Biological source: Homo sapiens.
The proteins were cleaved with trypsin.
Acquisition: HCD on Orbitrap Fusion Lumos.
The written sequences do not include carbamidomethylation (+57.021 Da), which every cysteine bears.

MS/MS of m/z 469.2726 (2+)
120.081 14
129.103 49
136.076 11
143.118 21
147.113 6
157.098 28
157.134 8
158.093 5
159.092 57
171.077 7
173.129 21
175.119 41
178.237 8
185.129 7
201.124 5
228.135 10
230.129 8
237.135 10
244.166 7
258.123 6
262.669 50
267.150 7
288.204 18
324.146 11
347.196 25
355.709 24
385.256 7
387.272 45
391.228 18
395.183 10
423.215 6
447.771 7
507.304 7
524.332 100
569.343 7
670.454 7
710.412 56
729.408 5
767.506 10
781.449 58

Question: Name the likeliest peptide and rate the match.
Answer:
- [Carbamyl]-IAWHVIR - 90%

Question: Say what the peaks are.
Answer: y_1 = 175.119, y_2 = 288.204, y_3 = 387.272, y_4 = 524.332, y_4²⁺ = 262.669, y_5 = 710.412, y_5²⁺ = 355.709, y_6 = 781.449, y_6²⁺ = 391.228, b_1 = 157.098, b_2 = 228.135, y_1-NH3 = 158.093, y_4-NH3 = 507.304, y_5-NH3²⁺ = 347.196, a_1 = 129.103, int. AW-CO = 230.129, int. HV = 237.135, int. AW = 258.123, int. WH = 324.146, int. AWH = 395.183, int. WHV = 423.215, imm W = 159.092